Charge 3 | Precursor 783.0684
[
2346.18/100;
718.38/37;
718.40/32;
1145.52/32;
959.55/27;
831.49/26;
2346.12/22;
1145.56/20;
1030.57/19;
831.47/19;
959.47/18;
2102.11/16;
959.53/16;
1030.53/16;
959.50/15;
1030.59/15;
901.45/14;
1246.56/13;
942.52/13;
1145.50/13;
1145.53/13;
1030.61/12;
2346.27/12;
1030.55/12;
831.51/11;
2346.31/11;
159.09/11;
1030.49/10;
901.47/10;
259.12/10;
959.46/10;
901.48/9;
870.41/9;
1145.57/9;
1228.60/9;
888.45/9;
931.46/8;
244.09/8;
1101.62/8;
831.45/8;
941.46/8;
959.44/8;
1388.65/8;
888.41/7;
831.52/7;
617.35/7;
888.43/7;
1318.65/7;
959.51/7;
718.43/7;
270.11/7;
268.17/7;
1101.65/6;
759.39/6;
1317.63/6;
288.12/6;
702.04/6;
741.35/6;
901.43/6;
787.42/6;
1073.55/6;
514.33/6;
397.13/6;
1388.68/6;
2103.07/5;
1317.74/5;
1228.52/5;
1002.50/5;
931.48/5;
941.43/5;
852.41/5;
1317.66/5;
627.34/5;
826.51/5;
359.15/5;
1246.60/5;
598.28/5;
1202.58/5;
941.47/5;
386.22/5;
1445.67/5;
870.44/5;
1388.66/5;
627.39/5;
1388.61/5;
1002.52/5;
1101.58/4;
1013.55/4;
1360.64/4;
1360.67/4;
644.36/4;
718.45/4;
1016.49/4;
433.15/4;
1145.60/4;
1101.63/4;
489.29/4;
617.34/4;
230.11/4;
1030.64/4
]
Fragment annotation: 718.40 y5, 1145.52 b10, 959.55 y7, 831.49 y6, 1030.57 y8, 1246.56 b11, 942.52 y7-NH3, 159.09 immonium W, 1030.49 b9, 959.46 b8, 870.41 b7-H2O, 931.46 a8, 1101.62 y9, 941.46 b8-H2O, 1388.65 b13, 888.41 b7, 617.35 y4, 1318.65 y11 isotope, 270.11 internal ADT-H2O, 1317.63 b12, 288.12 internal ADT, 2103.07 y18, 1228.52 b11-H2O, 1002.50 a9, 1317.66 y11, 359.15 internal TAAD, 386.22 internal TQR, 1013.55 y8-NH3, 1360.64 a13, 489.29 y3
Match: EDLRSWTAADTAAQITQRKW, probability 99%
Precursor mass error: +5.0 ppm; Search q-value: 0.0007; Taxon: Homo sapiens; Precursor neutral mass: 2346.183 Da; Stretches of unproven order: E1-D2, L3-T7, R18-W20

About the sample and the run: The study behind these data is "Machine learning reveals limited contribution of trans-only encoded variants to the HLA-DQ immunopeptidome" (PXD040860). The sample was taken from Homo sapiens. Recorded for this sample: run type: fraction series; strain: IHW09060; material: HLA-homozygous B lymphoblastoid cells; medium: RPMI with 15% fetal bovine serum and sodium pyruvate; extract: HLA-DQ-bound peptides (SPVL3 antibody affinity eluate); fraction: RP-HPLC fraction 22. Enzyme: none (no digestion step). MS/MS acquired on TripleTOF 5600.